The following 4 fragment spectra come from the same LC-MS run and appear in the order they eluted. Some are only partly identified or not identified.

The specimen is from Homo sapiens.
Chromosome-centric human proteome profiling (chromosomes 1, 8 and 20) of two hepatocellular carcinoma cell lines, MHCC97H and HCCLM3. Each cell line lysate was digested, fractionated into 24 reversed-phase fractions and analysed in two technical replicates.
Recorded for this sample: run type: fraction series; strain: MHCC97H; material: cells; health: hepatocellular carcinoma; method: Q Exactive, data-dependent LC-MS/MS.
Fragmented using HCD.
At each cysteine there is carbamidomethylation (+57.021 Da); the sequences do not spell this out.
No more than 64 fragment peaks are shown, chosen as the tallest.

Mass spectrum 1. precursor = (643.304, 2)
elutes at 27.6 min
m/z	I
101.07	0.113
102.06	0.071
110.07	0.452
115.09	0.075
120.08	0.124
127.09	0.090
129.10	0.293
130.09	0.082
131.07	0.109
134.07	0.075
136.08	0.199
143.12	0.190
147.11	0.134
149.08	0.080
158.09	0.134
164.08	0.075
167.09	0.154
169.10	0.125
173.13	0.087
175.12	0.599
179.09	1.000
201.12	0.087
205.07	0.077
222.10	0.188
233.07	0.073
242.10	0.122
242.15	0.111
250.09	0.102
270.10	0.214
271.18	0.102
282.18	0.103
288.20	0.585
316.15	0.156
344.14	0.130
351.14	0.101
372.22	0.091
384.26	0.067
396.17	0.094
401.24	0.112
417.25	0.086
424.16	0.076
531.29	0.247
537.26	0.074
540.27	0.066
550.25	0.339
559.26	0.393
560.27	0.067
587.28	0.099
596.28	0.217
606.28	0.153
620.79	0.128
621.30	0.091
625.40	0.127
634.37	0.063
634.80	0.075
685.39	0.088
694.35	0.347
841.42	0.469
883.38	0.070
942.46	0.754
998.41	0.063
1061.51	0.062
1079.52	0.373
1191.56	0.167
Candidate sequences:
1. [+43.0058]-YHTFYNELR (confidence 90%)
Mods: carbamylation on the N-terminus; Bonds covered: 8 of 8; Precursor neutral mass: 1284.593 Da
Peak identities: 102.06 (Imm-E), 110.07 (Imm-H), 120.08 (Imm-F), 136.08 (Imm-Y), 158.09 (y1-17), 175.12 (y1), 271.18 (y2-17), 288.20 (y2), 417.25 (y3), 531.29 (y4), 540.27 (y8(2+)), 694.35 (y5), 841.42 (y6), 942.46 (y7), 998.41 (b7), 1061.51 (y8-18), 1079.52 (y8)

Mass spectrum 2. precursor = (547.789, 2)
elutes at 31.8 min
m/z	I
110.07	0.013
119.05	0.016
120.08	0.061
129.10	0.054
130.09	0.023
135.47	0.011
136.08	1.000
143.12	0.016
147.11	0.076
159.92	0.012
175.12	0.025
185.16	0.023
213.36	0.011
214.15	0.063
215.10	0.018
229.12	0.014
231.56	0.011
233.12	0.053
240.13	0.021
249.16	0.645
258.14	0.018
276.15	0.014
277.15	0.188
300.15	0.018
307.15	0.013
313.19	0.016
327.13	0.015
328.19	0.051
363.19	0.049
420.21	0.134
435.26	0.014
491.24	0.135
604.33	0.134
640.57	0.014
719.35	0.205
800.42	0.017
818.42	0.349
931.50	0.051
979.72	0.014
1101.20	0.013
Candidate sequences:
1. YLVDLAGSEK (confidence 99%)
Mods: none; Bonds covered: 9 of 9; Precursor neutral mass: 1093.563 Da
Peak identities: 129.10 (y1-18), 130.09 (y1-17), 136.08 (Imm-Y), 147.11 (y1), 215.10 (int VD), 229.12 (int DL), 249.16 (a2), 258.14 (y2-18), 276.15 (y2), 277.15 (b2), 300.15 (int DLA), 328.19 (int LVD), 363.19 (y3), 420.21 (y4), 491.24 (b4), 604.33 (b5), 719.35 (y7), 800.42 (y8-18), 818.42 (y8), 931.50 (y9)

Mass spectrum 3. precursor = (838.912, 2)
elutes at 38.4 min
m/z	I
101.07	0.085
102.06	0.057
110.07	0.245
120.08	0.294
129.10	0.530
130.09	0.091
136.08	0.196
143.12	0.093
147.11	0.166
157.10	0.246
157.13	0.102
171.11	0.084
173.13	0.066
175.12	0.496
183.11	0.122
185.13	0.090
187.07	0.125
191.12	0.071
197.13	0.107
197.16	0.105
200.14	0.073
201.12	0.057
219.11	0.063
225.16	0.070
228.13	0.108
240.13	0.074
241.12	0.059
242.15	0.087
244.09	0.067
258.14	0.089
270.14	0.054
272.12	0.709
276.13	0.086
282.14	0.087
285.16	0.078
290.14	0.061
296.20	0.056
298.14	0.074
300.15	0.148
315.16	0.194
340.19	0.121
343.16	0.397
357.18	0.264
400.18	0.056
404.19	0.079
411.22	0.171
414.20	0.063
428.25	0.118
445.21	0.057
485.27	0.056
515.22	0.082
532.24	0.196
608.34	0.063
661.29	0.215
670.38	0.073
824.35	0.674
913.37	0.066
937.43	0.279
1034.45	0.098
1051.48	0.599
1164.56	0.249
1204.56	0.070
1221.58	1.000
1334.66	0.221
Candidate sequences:
1. GVDALGLNIYEQNDR (confidence 99%)
Mods: none; Bonds covered: 13 of 14; Precursor neutral mass: 1675.809 Da
Peak identities: 101.07 (Imm-Q), 102.06 (Imm-E), 129.10 (a2), 136.08 (Imm-Y), 143.12 (int LG-28), 157.10 (b2), 157.13 (int AL-28), 171.11 (int LG), 175.12 (y1), 185.13 (int AL), 187.07 (int DA), 200.14 (int LN-28), 228.13 (int LN), 242.15 (int ALG), 272.12 (b3), 285.16 (int GLN), 290.14 (y2), 300.15 (int DAL), 315.16 (a4), 343.16 (b4), 357.18 (int DALG), 404.19 (y3), 515.22 (y4-17), 532.24 (y4), 608.34 (b7-18), 661.29 (y5), 824.35 (y6), 937.43 (y7), 1034.45 (y8-17), 1051.48 (y8), 1164.56 (y9), 1204.56 (y10-17), 1221.58 (y10), 1334.66 (y11)

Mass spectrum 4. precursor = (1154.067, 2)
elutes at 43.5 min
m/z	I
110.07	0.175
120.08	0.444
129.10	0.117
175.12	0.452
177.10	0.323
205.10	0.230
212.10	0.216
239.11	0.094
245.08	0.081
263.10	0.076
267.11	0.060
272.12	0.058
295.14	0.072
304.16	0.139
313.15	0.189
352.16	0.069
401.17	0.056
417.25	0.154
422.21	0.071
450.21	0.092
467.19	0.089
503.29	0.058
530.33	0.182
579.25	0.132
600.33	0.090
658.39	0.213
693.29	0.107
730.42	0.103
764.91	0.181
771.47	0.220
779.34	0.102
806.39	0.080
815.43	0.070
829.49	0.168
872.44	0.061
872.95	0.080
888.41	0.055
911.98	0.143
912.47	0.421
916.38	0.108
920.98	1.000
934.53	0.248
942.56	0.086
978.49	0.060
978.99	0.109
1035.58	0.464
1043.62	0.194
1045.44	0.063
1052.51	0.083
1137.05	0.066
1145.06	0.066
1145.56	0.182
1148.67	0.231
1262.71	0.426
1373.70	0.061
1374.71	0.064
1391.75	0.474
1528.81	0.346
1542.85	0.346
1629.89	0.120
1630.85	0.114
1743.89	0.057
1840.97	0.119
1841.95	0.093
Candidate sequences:
1. GFFDPNTHENLTYLQLLER (confidence 70%)
2. GFFDPNTHENLTYLQLLQ[+0.9840]R (confidence 20%)
The evidence is split between these peptides.
Precursor neutral mass: 2306.119 Da
Peak identities for the first candidate: 110.07 (Imm-H), 120.08 (Imm-F), 175.12 (y1), 177.10 (a2), 205.10 (b2), 212.10 (int PN), 239.11 (int TH), 263.10 (int FD), 267.11 (int HE), 295.14 (int PNT-18), 304.16 (y2), 313.15 (int PNT), 352.16 (b3), 417.25 (y3), 450.21 (int PNTH), 467.19 (b4), 530.33 (y4), 579.25 (int PNTHE), 658.39 (y5), 693.29 (int PNTHEN), 764.91 (y12(2+)), 771.47 (y6), 779.34 (b7), 815.43 (y13(2+)), 911.98 (y15-18(2+)), 912.47 (y15-17(2+)), 916.38 (b8), 920.98 (y15(2+)), 934.53 (y7), 978.49 (y16(2+)), 978.99 (y16(2+) isotope), 1035.58 (y8), 1045.44 (b9), 1145.06 (p-18(2+)), 1145.56 (p-17(2+)), 1148.67 (y9), 1262.71 (y10), 1374.71 (y11-17), 1391.75 (y11), 1528.81 (y12), 1743.89 (y14)